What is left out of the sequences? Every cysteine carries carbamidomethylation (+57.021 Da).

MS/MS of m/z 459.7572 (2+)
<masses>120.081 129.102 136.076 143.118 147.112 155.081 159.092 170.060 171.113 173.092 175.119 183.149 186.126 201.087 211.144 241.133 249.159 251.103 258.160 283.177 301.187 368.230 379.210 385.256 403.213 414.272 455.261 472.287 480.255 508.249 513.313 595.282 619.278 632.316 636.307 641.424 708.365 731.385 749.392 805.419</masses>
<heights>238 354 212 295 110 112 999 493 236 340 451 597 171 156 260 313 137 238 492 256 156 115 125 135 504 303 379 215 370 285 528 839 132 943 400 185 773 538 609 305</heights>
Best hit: LPLDAAYR
P(correct): 0.99
Modified residues: none; Chemical formula: C42H67N11O12; Calculated mass: 917.4971 Da; Precursor error: +3.0 ppm; Explained intensity: 30%; Bond coverage: 5 of 7; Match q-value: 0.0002; Source protein: Epiplakin 1 (EPPK1, A0A3Q1LMV9); Taxon: Bos taurus; Stretches of unproven order: A5-Y7
Peak assignments: 595.282 = y5+, 708.365 = y6+, 183.149 = a2+, 403.213 = y7++, 175.119 = y1+, 480.255 = y4+, 805.419 = y7+, 211.144 = b2+, 136.076 = imm. Y
Likely also present: WVCSPLR, charge 2, m/z 459.24; its peaks: 385.256 = y3+, 472.287 = y4+, 632.316 = y5+, 731.385 = y6+

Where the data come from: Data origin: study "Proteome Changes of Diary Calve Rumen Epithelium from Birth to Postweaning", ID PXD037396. Sample source (organism): Bos taurus. The sample: strain: Holstein; material: rumen epithelium. Protease: trypsin. Instrument = Q Exactive HF; fragmentation = HCD.